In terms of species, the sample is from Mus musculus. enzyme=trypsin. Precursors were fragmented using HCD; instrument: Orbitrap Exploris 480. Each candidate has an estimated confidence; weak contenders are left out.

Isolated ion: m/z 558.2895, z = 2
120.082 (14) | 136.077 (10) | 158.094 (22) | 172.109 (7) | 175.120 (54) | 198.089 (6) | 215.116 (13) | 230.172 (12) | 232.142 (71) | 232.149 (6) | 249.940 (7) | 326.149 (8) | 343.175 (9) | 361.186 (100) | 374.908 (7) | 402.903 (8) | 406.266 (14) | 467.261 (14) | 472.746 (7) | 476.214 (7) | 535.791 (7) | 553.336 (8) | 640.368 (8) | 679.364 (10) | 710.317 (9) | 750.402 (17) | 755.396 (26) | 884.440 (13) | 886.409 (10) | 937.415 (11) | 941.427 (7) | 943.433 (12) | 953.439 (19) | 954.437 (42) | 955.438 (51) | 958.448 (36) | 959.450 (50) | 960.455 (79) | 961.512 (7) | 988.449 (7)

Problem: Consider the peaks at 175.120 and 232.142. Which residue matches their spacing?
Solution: The peaks are 57.022 apart, matching glycine (G) with residue mass 57.021.

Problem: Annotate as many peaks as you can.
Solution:
y3 361.186
y2 232.142
y1 175.120
b4 755.396
y1-NH3 158.094
b1 406.266
immonium F 120.082
y2-NH3 215.116
b5 884.440
y6 710.317
y3-H2O 343.175
b2 553.336
b3 640.368
y4 476.214

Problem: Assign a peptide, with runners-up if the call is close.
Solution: [+304.2071]-TFSDEGR
Confidence: 99%

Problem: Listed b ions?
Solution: b1, b2, b3, b4 and b5.

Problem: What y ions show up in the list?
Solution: y1, y2, y3, y4 and y6.

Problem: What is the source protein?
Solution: Zinc finger and BTB domain-containing protein 14 (Zbtb14, Q08376), residues 285 to 291.